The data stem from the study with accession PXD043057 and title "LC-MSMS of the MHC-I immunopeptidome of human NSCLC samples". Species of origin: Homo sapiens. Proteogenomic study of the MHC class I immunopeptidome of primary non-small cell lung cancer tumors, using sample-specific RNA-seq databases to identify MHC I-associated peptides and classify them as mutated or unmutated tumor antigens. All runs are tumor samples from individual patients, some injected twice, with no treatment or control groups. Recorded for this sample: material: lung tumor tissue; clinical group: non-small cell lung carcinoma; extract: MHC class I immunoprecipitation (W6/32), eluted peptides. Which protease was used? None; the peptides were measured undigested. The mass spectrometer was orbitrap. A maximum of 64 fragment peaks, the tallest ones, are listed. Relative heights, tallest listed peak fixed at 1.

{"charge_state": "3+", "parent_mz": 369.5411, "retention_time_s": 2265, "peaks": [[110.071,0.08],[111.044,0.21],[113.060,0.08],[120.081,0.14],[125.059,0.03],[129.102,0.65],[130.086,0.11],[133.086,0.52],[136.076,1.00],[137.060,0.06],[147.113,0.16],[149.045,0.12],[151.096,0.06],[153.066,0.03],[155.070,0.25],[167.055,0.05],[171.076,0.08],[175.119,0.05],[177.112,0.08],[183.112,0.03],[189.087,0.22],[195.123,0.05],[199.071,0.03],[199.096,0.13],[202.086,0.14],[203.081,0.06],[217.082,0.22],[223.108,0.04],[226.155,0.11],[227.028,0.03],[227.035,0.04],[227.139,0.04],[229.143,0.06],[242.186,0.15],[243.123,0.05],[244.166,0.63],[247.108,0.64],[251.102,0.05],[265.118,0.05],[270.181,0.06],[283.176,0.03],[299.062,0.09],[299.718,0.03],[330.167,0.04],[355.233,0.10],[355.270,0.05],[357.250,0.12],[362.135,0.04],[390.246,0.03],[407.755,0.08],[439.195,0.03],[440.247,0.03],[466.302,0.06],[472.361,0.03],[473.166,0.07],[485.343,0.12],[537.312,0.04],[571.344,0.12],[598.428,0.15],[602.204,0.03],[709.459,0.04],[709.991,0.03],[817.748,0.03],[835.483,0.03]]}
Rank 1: EYSEIKIPK
ID confidence: 0.99
Other contenders: none
Molecular formula: C51H83N11O16
Error: -0.4 ppm
Matched intensity: 44%
Bonds covered: 6 of 8
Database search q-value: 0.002
Taxon: Homo sapiens
Observed mass: 1105.601 Da
Peak assignments:
- 147.113: y1 +K
- 244.166: y2 +P
- 357.250: y3 +I
- 485.343: y4 +K
- 598.428: y5 +I
- 299.718: y5++
- 407.755: y7++ +SE
- 129.102: y1-H2O
- 130.086: y1-NH3
- 226.155: y2-H2O
- 227.139: y2-NH3
- 709.459: y6-H2O
- 355.233: y6-H2O++
- 362.135: b3-H2O
- 265.118: a2
- 330.167: SEI internal
- 355.270: IKI internal
- 136.076: imm(Y)